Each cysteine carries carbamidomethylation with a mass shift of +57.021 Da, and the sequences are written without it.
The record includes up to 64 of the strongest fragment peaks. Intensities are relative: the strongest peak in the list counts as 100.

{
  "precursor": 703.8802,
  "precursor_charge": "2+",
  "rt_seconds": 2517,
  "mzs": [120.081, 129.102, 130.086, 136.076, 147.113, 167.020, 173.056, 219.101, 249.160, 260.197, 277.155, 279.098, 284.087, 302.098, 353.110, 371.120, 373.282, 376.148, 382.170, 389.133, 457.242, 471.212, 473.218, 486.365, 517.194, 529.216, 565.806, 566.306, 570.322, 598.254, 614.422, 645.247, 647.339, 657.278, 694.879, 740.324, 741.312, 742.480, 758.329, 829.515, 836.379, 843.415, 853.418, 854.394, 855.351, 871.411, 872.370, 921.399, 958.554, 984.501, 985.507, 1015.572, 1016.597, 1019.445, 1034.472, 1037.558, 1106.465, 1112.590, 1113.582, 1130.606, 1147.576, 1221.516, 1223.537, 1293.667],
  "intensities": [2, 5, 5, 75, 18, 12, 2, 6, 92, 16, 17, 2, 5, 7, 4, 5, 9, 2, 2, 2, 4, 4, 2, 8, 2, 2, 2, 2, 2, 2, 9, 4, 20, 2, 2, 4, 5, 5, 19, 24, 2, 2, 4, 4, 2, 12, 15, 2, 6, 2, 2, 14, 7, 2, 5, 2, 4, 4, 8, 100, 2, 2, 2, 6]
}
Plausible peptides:
1. LYN(+0.98)GESQQLIIK (confidence 99%)
Elemental formula: C63H103N15O21
Precursor error: +0.4 ppm
Intensity explained: 77%
Protein match: Trafficking protein particle complex subunit 9 (TRAPPC9, Q96Q05)
Position in protein: 726-737
Species: Homo sapiens
Observed mass: 1405.746 Da
Residues whose order the peaks leave open: none
Ion assignments: 1130.606 y10; 249.160 a2; 136.076 imm Y; 829.515 y7; 647.339 y11++; 147.113 y1; 277.155 b2; 260.197 y2; 1015.572 y9; 373.282 y3; 614.422 y5; 1113.582 y10-NH3; 486.365 y4; 302.098 int N(+0.98)GE; 958.554 y8; 1293.667 y11; 130.086 y1-NH3; 1034.472 b9; 742.480 y6; 284.087 int N(+0.98)GE-H2O; 129.102 y1-H2O; 1112.590 y10-H2O; 457.242 int SQQL; 279.098 int YN(+0.98); 1147.576 b10; 921.399 b8; 389.133 int N(+0.98)GES; 566.306 y10++ isotope; 694.879 precursor-H2O++; 173.056 int N(+0.98)G; 565.806 y10++

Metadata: Sample source (organism): Homo sapiens. How were the ions fragmented? By HCD.